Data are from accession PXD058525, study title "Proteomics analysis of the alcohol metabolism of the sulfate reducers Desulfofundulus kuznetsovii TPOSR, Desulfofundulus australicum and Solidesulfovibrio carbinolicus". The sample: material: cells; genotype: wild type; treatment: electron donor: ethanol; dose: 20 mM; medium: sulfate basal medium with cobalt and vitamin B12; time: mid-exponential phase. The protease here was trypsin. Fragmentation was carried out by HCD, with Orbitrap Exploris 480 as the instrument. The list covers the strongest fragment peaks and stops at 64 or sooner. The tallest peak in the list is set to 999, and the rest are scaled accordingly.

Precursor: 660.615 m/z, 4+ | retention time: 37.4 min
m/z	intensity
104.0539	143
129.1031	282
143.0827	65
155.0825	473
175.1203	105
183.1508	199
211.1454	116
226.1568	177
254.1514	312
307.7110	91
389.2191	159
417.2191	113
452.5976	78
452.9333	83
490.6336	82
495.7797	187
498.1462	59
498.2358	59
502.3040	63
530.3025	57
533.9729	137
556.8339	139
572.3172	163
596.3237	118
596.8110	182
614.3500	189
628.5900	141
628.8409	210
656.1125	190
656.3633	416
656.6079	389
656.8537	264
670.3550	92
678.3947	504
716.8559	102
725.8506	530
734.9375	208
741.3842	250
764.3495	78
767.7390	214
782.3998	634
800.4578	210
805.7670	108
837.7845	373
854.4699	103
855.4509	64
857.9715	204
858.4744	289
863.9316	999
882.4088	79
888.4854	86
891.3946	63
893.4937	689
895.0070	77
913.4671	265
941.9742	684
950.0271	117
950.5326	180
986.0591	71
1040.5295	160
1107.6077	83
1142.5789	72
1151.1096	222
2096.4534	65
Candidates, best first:
#1 KPISDEAIADMLKDELQINIARR: secure, 99%
Modifications: none; Backbone bonds with an ion: 12 of 22; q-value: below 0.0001; Precursor neutral mass: 2638.431 Da; Order not fixed by the main ion series: S4-A7, E15-R22
Peaks accounted for:
104.05,Imm-M
175.12,y1
226.16,b2
452.60,y11³⁺
452.93,y11³⁺ M+1
533.97,y13³⁺
556.83,y9²⁺
572.32,y14³⁺
614.35,y10²⁺
628.59,y22⁴⁺
628.84,y22⁴⁺ M+1
656.11,parent-H2O⁴⁺
656.36,parent-NH3⁴⁺
656.61,parent-NH3⁴⁺ M+1
656.85,parent-NH3⁴⁺ M+2
678.39,y11²⁺
734.94,y12²⁺
741.38,b7
767.74,y20³⁺
800.46,y13²⁺
837.78,y22³⁺
854.47,b8
857.97,y14²⁺
858.47,y14²⁺ M+1
893.49,y15²⁺
950.03,y16²⁺
950.53,y16²⁺ M+1
1040.53,b10
1142.58,y20-NH3²⁺
1151.11,y20²⁺